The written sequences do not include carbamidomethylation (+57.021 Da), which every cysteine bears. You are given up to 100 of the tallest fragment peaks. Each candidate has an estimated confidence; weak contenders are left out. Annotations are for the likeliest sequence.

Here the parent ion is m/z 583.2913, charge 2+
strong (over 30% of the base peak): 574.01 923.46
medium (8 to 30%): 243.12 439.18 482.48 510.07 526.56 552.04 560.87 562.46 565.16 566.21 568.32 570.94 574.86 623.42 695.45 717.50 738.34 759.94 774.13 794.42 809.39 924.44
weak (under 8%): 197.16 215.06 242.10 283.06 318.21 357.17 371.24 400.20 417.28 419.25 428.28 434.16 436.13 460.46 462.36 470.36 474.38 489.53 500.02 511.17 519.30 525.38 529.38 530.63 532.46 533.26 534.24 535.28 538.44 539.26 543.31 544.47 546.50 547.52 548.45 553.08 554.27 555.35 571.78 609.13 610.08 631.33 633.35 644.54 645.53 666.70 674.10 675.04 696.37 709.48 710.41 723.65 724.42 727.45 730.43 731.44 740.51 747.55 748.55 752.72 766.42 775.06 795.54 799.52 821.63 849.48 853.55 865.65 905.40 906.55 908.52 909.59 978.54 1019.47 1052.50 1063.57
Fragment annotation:
ion	m/z
y8	923.46
p-H2O++	574.01
y6	738.34
b2	243.12
y7	809.39
y8 13C	924.44
y3	439.18
y5	623.42
a2	215.06
y4-H2O	534.24
b4	428.28
b9	1019.47
b3	357.17
b5	543.31
y9	1052.50
b7-NH3	710.41
a4	400.20
y8-H2O	905.40
Assignment: LENADALYEK
Conf.: 99%
Other contenders: none
Mass error: +1.5 ppm
Backbone bonds with an ion: 7 of 9
Organism: Bacillus subtilis
Measured neutral mass: 1164.568 Da

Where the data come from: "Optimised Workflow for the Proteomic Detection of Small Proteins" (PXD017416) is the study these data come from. This sample is of Bacillus subtilis subsp. subtilis str. 168 origin. The sample: strain: 168 trp+; material: cells; extract: trypsin digest; method: LTQ Orbitrap Elite, CID. The enzyme used for digestion was trypsin. Fragmentation type: CID. Fragment masses are of low resolution, good to about 0.5 m/z.